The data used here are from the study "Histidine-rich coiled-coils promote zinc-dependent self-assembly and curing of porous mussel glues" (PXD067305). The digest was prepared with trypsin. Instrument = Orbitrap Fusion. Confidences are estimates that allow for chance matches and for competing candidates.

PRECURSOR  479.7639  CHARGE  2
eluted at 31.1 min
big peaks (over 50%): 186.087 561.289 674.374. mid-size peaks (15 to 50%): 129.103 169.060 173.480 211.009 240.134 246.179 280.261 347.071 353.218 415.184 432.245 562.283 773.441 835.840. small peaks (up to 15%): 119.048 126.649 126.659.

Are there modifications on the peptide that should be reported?
Nope.

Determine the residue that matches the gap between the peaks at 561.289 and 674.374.
The gap equals 113.085 and corresponds to leucine or isoleucine (L/I), which has a residue mass of 113.084.

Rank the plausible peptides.
ANVIEGEVK
Match probability: 99%

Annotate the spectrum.
129.103 = y(1)-H2O; 169.060 = b(2)-NH3; 186.087 = b(2); 246.179 = y(2); 415.184 = int. EGEV; 432.245 = y(4); 561.289 = y(5); 674.374 = y(6); 773.441 = y(7)

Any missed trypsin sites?
There are none.

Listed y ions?
y2, y4, y5, y6 and y7.

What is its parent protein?
PCYOX1 (MEDL_36851, A0A8S3SZ88), residues 258 to 266 (shared; other genes: 1).

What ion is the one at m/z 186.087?
The ion b(2) gives the peak at m/z 186.087; it corresponds to the first 2 residues (AN), charge 1+.